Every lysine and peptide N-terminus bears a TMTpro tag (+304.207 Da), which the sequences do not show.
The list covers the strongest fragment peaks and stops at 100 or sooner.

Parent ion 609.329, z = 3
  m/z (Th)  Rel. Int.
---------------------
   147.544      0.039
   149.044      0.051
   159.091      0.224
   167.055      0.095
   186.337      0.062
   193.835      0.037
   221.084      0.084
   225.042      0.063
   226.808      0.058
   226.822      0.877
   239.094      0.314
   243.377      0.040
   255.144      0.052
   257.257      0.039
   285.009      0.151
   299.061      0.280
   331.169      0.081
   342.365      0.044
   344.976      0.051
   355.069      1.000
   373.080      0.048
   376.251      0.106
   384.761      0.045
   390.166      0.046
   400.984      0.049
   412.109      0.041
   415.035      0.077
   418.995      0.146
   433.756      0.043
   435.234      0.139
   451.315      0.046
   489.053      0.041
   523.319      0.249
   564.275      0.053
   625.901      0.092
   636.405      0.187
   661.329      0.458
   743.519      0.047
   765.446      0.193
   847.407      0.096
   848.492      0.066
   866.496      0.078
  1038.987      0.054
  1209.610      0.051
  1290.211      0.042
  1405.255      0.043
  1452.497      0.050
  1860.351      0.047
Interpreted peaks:
immonium W 159.09
y2-NH3 255.14
y5++ 331.17
b1 376.25
internal PEY 390.17
y3 435.23
b2 523.32
y4 564.28
b3 636.41
y5 661.33
b4 765.45
y6 847.41
b5 866.50
Candidate: AFLETLWPEYPR
Match confidence: 99%
PTMs: only the fixed ones
Molecular formula: C82[13C]7H129N17[15N]2O22
Theoretical neutral mass: 1824.9735 Da
Backbone bonds with an ion: 9 of 11
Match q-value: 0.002
Protein's organism: Bdellovibrio bacteriovorus
Neutral mass: 1824.965 Da

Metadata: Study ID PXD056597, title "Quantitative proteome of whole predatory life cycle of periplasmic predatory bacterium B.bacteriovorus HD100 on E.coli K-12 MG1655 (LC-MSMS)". The sample was prepared from Bdellovibrio bacteriovorus HD100. Enzyme: trypsin. The spectra were recorded on Orbitrap Fusion Lumos.